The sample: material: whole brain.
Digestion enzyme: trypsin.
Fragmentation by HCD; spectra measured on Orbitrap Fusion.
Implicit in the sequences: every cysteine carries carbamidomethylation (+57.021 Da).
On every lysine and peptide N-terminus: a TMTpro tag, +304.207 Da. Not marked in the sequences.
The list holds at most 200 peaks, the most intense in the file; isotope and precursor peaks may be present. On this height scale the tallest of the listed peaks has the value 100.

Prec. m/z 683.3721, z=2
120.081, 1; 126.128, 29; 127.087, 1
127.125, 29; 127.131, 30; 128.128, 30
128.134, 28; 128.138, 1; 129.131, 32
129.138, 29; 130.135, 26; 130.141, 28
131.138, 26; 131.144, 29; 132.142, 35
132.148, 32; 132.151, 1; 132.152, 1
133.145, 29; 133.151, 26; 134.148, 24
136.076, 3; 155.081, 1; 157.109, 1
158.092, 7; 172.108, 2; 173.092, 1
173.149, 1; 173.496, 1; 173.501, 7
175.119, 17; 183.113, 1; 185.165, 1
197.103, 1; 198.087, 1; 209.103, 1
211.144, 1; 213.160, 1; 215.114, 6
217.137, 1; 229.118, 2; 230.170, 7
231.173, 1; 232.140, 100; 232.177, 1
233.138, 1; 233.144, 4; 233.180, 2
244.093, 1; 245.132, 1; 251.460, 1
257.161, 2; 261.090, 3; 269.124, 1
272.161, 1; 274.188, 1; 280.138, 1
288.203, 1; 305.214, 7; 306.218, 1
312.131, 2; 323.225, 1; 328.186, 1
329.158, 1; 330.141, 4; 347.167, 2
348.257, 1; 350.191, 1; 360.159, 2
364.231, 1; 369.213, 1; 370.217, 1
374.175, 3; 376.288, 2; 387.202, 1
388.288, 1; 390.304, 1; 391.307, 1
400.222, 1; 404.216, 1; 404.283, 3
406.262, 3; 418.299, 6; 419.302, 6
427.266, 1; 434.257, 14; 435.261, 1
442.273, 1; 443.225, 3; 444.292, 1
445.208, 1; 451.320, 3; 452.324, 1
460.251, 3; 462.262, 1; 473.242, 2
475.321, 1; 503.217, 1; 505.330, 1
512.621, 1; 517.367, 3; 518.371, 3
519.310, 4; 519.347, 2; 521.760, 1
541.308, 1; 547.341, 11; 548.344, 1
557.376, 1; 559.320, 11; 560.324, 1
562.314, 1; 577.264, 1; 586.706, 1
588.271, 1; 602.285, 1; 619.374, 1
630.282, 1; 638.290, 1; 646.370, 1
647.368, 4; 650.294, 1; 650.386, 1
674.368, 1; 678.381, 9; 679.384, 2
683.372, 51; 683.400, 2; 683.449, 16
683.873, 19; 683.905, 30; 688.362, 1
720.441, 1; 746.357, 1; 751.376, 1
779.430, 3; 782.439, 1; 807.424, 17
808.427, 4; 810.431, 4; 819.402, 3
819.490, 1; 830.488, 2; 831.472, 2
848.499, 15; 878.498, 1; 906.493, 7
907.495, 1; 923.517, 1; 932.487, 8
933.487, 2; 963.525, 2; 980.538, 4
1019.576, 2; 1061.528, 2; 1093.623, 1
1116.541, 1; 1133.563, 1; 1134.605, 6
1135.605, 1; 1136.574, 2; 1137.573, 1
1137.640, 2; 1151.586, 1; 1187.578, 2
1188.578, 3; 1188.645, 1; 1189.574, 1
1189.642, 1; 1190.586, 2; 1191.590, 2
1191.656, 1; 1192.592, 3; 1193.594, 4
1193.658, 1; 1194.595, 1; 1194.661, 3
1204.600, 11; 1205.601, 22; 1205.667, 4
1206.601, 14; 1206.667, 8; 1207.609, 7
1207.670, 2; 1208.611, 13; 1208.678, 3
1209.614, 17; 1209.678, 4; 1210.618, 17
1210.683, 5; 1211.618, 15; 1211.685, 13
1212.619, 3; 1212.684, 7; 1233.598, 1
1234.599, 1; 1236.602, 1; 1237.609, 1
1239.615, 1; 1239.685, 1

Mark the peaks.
[(126.128, "reporter"), (127.125, "reporter"), (127.131, "reporter"), (128.128, "reporter"), (128.134, "reporter"), (128.138, "reporter"), (129.131, "reporter"), (129.138, "reporter"), (130.135, "reporter"), (130.141, "reporter"), (131.138, "reporter"), (131.144, "reporter"), (132.142, "reporter"), (132.148, "reporter"), (132.151, "reporter"), (132.152, "reporter"), (133.145, "reporter"), (133.151, "reporter"), (134.148, "reporter"), (157.109, "y1-H2O"), (158.092, "y1-NH3"), (175.119, "y1"), (185.165, "VL-CO internal"), (213.160, "VL internal"), (215.114, "y2-NH3"), (217.137, "IM-CO internal"), (229.118, "EV internal"), (232.140, "y2"), (233.144, "y2 iso1"), (245.132, "IM internal"), (261.090, "ME internal"), (305.214, "cleaved tag"), (306.218, "cleaved tag iso1"), (328.186, "VLD internal"), (329.158, "y3-H2O"), (330.141, "y3-NH3"), (347.167, "y3"), (360.159, "MEV internal"), (374.175, "IME internal"), (406.262, "a1"), (434.257, "b1"), (435.261, "b1 iso1"), (443.225, "y4-NH3"), (460.251, "y4"), (473.242, "IMEV internal"), (519.347, "a2"), (541.308, "y5-H2O"), (547.341, "b2"), (548.344, "b2 iso1"), (559.320, "y5"), (560.324, "y5 iso1"), (650.386, "a3"), (674.368, "prec-H2O²⁺"), (678.381, "b3"), (679.384, "b3 iso1"), (683.372, "prec²⁺"), (683.873, "prec²⁺ iso1"), (688.362, "y6"), (779.430, "a4"), (807.424, "b4"), (808.427, "b4 iso1"), (819.402, "y7"), (878.498, "a5"), (906.493, "b5"), (907.495, "b5 iso1"), (932.487, "y8"), (933.487, "y8 iso1"), (1019.576, "b6"), (1134.605, "b7"), (1135.605, "b7 iso1")]

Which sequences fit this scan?
EIMEVLDGR
Posterior probability: 0.99
Next best: none found

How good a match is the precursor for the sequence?
Against the calculated m/z of 683.3720, the error is +0.2 ppm.

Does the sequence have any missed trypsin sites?
Zero missed sites.

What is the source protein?
Coiled-coil and C2 domain-containing protein 1B (Cc2d1b, Q5FVK6), residues 805 to 813.

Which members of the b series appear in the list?
b1, b2, b3, b4, b5, b6 and b7.